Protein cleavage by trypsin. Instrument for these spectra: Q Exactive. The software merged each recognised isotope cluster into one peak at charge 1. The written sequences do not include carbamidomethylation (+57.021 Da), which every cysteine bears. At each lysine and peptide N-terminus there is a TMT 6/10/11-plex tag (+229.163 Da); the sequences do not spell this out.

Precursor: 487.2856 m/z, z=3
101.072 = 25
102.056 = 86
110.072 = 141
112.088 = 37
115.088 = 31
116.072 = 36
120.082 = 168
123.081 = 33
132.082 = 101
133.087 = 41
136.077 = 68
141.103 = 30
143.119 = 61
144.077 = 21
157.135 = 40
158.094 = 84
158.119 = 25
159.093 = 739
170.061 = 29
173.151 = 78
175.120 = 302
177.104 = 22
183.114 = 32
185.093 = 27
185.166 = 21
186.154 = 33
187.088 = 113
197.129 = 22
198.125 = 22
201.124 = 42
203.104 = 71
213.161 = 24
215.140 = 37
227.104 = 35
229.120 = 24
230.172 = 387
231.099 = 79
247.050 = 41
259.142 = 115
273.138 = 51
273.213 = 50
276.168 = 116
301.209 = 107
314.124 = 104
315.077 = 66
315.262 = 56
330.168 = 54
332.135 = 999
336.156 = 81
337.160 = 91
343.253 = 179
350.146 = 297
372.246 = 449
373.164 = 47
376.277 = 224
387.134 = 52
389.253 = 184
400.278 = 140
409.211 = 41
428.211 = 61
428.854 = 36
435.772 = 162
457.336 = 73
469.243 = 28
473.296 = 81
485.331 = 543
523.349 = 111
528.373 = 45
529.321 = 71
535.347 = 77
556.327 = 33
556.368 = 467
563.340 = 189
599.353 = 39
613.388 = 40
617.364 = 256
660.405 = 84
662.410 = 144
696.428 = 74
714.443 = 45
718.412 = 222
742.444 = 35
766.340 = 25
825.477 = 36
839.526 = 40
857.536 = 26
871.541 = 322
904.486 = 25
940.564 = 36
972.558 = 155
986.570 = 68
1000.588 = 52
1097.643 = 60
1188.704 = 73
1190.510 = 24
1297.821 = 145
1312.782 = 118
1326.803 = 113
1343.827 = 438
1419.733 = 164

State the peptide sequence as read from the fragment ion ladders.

In neutral form, the 3+ precursor at m/z 487.2856 has a mass of 1458.835 Da.

y ions, from the C-terminus, starting at water plus a proton (19.018):
y1 175.120: +156.102 = R
y2 276.168: +101.048 = T
y3 389.253: +113.085 = L/I
y5 617.364: +228.111 = a mass that would fit D + L/I, or E + V, or M + P
y6 718.412: +101.048 = T
y7 904.486: +186.074 = W
MH+ minus the last y ion: 555.36 = a stretch of undetermined residues

b-ion ladder, read starting at the N-terminus, from a single proton (1.007):
b1 301.209: +300.202 = A with the terminal +229.16
b2 372.246: +71.037 = A
b3 485.331: +113.085 = L/I
b4 556.368: +71.037 = A
b5 742.444: +186.076 = W

Together the steps give AALAWT<228.111>LTR, with each open stretch written as its mass. Each L may be isoleucine.

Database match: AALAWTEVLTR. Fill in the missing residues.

EV weighs 228.111, for the gap of 228.111.
Its calculated mass is 1458.840 Da, and the precursor gives 1458.835.

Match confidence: 99%
Fragment annotation:
175.120 y1+ +R
276.168 y2+ +T
389.253 y3+ +L
617.364 y5+ +EV
718.412 y6+ +T
904.486 y7+ +W
301.209 b1+ +A
372.246 b2+ +A
485.331 b3+ +L
556.368 b4+ +A
742.444 b5+ +W
158.094 y1-NH3+
259.142 y2-NH3+
599.353 y5-H2O+
273.213 a1+
457.336 a3+
528.373 a4+
330.168 internal-TEV
102.056 immonium E
112.088 immonium R-NH3
159.093 immonium W
230.172 intact tag